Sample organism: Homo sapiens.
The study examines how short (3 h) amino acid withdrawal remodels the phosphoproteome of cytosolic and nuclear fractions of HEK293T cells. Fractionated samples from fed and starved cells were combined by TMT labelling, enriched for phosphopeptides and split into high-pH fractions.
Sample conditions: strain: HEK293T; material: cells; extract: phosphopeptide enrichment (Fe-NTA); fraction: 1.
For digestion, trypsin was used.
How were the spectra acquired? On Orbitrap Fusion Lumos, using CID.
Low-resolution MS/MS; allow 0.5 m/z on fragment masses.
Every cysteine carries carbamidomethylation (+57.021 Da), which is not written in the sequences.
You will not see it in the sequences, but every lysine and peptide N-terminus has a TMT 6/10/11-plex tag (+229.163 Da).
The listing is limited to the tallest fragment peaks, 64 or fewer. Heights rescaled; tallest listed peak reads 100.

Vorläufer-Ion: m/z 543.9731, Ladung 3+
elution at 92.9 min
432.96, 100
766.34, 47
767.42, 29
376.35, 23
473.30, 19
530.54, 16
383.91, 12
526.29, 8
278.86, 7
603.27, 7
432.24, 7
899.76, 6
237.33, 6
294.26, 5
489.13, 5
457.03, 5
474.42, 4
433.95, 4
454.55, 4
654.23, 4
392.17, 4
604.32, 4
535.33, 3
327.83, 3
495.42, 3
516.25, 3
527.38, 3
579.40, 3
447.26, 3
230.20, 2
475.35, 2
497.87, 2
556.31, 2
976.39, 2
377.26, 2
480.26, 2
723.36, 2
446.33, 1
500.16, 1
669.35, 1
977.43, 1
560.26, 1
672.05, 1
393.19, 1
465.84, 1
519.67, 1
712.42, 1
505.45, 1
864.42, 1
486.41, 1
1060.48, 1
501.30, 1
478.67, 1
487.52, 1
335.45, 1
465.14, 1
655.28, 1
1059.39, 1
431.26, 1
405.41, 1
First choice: YPIYPLT[+79.9663]PK [99%]
Elemental formula: C71[13C]8H123N12[15N]2O20P
Monoisotopic mass: 1628.8985 Da
Mass error: -0.6 ppm
Protein: DNA polymerase zeta catalytic subunit (REV3L, O60673)
Location: 1035-1043
Precursor neutral mass: 1628.897 Da
Residues the ladder does not order: Y1-I3
Assignments: [(237.33, "y(2)²⁺"), (278.86, "y(3)-H3PO4²⁺"), (327.83, "y(3)²⁺"), (376.35, "y(1)"), (377.26, "y(1) iso1"), (383.91, "b(4)²⁺ or y(5)-H3PO4²⁺"), (432.24, "b(5)²⁺"), (432.96, "y(5)²⁺"), (473.30, "y(2)"), (474.42, "y(2) iso1"), (530.54, "b(7)-H3PO4²⁺"), (556.31, "y(3)-H3PO4"), (603.27, "b(3)"), (604.32, "b(3) iso1"), (654.23, "y(3)"), (655.28, "y(3) iso1"), (669.35, "y(4)-H3PO4"), (766.34, "b(4)")]